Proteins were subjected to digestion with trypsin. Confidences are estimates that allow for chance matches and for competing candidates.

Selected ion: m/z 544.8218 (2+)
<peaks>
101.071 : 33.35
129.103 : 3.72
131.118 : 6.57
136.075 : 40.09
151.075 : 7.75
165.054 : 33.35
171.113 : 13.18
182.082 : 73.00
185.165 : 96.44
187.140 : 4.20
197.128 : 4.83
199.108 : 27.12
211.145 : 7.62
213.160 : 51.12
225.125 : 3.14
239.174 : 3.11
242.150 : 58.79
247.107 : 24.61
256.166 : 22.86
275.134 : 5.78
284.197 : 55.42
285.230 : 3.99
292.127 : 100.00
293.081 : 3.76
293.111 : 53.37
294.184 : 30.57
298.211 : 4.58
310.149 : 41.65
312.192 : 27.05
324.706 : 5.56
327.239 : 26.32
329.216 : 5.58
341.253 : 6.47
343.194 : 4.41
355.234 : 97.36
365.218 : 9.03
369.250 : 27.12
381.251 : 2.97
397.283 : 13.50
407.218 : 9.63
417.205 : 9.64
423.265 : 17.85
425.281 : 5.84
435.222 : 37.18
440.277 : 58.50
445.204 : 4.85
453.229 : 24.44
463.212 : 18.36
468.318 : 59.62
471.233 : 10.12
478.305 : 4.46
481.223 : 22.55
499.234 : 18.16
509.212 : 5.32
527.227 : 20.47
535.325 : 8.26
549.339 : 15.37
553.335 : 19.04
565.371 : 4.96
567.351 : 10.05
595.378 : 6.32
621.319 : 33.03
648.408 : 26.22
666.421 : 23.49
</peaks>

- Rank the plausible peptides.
  1. IVAALPTIQY (almost certain, 99%)

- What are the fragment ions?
  imm Q (101.071); imm Y (136.075); internal-VA (171.113); y1 (182.082); a2 (185.165); internal-PT (199.108); internal-LP (211.145); b2 (213.160); internal-IQ (242.150); internal-AAL (256.166); b3 (284.197); y2-18 (292.127); y2-17 (293.111); internal-LPT (312.192); a4 (327.239); b4 (355.234); b5 (468.318); b6 (565.371); y5 (621.319); b7-18 (648.408); b7 (666.421)

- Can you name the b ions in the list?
  b2, b3, b4, b5, b6 and b7.

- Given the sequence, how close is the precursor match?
  m/z calculated: 544.8211. Resulting error: +1.2 ppm.

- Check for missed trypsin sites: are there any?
  There are none.

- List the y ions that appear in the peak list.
  y1 and y5.